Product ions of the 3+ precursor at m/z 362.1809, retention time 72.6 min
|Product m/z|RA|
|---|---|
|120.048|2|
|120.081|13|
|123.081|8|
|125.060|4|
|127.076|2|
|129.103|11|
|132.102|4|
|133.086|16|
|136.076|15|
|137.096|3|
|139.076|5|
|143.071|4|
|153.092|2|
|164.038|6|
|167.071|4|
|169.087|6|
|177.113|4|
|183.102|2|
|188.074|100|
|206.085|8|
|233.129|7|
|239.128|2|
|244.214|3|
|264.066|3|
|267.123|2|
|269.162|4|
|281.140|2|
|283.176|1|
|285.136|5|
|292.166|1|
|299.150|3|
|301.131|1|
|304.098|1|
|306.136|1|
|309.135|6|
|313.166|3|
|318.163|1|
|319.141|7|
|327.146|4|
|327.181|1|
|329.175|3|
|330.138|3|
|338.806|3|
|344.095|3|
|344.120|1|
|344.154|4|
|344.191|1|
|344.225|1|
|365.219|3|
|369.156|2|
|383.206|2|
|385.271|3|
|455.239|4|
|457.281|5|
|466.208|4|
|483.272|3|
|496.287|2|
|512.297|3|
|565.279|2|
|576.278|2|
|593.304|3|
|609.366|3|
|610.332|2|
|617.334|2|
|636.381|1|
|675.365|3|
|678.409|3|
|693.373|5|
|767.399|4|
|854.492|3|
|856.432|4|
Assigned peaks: 319.141 is y2+ +HY; 466.208 is y3+ +F; 565.279 is y4+ +V; 693.373 is y5+ +K; 856.432 is y6+ +Y; 301.131 is y2-H2O+; 120.081 is imm. F; 136.076 is imm. Y
Leading candidate: MPYKVFHY 90%
Modifications: none; Elemental formula: C54H73N11O11S; Intensity explained: 14%; Cleavages seen: 5 of 7; Taxon: Homo sapiens

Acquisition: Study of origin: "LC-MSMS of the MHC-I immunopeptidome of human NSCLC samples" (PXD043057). Material from Homo sapiens was analysed. Frozen tumor tissue homogenized in CHAPS lysis buffer; MHC I complexes immunoprecipitated with W6/32 antibody beads, acid-eluted, peptides desalted on C18 stage tips; label-free nanoLC-MS/MS (C18, positive mode) on Q Exactive HF or Orbitrap Exploris 480. Recorded for this sample: material: lung tumor tissue; clinical group: non-small cell lung carcinoma; extract: MHC class I immunoprecipitation (W6/32), eluted peptides. Peptides analyzed as is, no protease digest.